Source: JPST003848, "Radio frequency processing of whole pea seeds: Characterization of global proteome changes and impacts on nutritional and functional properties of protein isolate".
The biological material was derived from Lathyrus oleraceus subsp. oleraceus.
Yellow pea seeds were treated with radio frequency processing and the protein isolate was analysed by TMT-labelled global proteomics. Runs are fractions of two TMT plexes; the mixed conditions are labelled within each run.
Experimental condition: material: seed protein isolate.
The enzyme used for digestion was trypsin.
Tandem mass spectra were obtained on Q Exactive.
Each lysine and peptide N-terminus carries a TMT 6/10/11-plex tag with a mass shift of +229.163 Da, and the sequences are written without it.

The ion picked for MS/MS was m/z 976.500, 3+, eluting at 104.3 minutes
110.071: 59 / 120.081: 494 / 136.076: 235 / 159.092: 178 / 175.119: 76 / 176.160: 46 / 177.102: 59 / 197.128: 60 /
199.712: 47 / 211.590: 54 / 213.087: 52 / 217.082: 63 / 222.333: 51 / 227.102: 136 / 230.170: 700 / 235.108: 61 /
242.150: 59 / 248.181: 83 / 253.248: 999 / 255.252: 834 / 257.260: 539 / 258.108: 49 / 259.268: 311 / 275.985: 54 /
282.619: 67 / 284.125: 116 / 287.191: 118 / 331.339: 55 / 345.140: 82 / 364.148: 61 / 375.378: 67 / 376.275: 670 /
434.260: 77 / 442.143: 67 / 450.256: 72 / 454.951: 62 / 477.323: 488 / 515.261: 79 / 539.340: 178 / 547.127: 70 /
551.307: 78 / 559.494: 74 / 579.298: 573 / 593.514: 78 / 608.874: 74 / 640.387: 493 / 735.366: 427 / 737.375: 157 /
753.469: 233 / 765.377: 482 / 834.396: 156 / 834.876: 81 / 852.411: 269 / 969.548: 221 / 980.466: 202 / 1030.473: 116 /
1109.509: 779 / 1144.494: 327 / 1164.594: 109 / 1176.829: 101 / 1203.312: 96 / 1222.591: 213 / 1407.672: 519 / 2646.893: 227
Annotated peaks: 376.275: y1 +K, 477.323: y2 +T, 640.387: y3 +Y, 753.469: y4 +L, 969.548: y6 +SE, 287.191: b1 +G, 450.256: b2 +Y, 579.298: b3 +E, 765.377: b4 +W, 852.411: b5 +S, 980.466: b6 +Q, 1109.509: b7 +E, 1222.591: b8 +L, 1407.672: b10 +QG, 834.396: b5-H2O, 551.307: a3, 217.082: int SE, 235.108: int FS, 242.150: int LQ, 258.108: int QE, 345.140: int SQE, 364.148: int FSE, 120.081: immonium F, 136.076: immonium Y, 159.092: immonium W, 230.170: tag ion
Best hit: GYEWSQELQGFVSAFSELYTK (secure, 99%)
Modified residues: only the fixed ones; Calculated mass: 2926.4795 Da; Intensity explained: 55%; Backbone bonds with an ion: 14 of 20; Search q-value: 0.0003; Protein match: COP9 signalosome complex subunit 8 (KIW84_015797, A0A9D5H172)